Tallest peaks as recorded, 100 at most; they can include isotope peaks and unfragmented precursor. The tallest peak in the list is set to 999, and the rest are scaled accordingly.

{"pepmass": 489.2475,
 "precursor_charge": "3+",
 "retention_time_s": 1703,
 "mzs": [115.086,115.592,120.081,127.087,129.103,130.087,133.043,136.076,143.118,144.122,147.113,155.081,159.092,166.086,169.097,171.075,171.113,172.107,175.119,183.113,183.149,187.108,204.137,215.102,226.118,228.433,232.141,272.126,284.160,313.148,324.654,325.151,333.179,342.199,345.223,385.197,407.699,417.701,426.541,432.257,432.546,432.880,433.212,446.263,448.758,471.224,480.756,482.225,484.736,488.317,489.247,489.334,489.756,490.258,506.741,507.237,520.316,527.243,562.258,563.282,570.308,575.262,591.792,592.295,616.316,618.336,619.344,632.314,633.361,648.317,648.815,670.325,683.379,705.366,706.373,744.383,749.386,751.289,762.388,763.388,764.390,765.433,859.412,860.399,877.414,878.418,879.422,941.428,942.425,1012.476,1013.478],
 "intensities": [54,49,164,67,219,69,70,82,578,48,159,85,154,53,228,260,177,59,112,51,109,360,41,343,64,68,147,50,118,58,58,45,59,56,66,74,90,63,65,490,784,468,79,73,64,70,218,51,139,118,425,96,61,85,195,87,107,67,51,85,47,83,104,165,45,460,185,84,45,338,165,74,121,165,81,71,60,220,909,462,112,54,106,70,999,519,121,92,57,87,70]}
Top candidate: GLP[Oxidation]GLAGDHGELGEK
Certainty: strong, 90%
PTMs: oxidation on P3; Elemental formula: C62H100N18O23; Error: -0.1 ppm; Explained intensity: 32%; Backbone bonds with an ion: 10 of 14; Protein's organism: Rattus norvegicus; Observed mass: 1464.721 Da; Residues the ladder does not order: G1-L2, G7-D8, G10-E11, G13-E14
Ion assignments: [(129.10, "y1-H2O"), (130.09, "y1-NH3"), (143.12, "a2"), (144.12, "a2 isotope"), (147.11, "y1"), (171.11, "b2"), (284.16, "b3"), (333.18, "y3"), (385.20, "y7^2+"), (432.55, "y13^3+"), (432.88, "y13^3+ isotope"), (433.21, "y13^3+ 2nd isotope"), (446.26, "y4"), (471.22, "y9^2+"), (489.25, "p^3+"), (506.74, "y10^2+"), (527.24, "P[Oxidation]GLAGD internal"), (563.28, "y11^2+"), (591.79, "y12^2+"), (632.31, "y6"), (648.32, "y13^2+"), (648.82, "y13^2+ isotope"), (941.43, "y9"), (942.43, "y9 isotope"), (1012.48, "y10"), (1013.48, "y10 isotope")]

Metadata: The sample was taken from Rattus norvegicus. Decellularized scaffolds trypsin-digested; peptides separated on EASY-nLC 1000 nano-UHPLC, NSI ionization, analysed label-free (4D) on Orbitrap Exploris 480. Enzyme: trypsin. Fragmentation technique: HCD.